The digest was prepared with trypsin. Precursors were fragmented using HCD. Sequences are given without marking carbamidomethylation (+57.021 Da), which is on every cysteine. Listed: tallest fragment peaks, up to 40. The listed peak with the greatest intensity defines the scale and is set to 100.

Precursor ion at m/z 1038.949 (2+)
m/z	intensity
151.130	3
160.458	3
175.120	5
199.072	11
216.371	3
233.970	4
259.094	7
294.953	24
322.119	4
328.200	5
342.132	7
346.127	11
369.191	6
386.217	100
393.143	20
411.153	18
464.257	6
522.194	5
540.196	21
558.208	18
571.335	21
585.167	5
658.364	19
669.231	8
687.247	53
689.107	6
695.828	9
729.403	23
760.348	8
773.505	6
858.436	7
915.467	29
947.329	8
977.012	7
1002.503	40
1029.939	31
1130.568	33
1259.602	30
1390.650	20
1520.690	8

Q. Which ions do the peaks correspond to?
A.
175.120,y1 +R
386.217,y3 +PN
571.335,y5 +GK
658.364,y6 +S
729.403,y7 +A
858.436,y8 +E
915.467,y9 +G
1002.503,y10 +S
1130.568,y11 +Q
1259.602,y12 +E
1390.650,y13 +M
695.828,y13++
760.348,y14++ +E
342.132,b3 +[Gln->pyro-Glu]-QET
558.208,b5 +SE
687.247,b6 +E
947.329,b8 +ME
369.191,y3-NH3
411.153,b4-H2O
540.196,b5-H2O
669.231,b6-H2O
1029.939,p-H2O++
259.094,internal EE
346.127,internal SEE

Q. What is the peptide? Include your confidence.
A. [Gln->pyro-Glu]-QETSEEMEQSGEASGKPNR (near certain, 99%)

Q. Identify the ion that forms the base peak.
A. The signal at m/z 386.217 corresponds to y3, namely the last 3 residues (PNR), charge 1+.

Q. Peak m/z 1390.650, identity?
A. The m/z 1390.650 peak is y13, meaning the last 13 residues (MEQSGEASGKPNR), charge 1+.

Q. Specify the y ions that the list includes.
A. y1, y3, y5, y6, y7, y8, y9, y10, y11, y12, y13 and y14.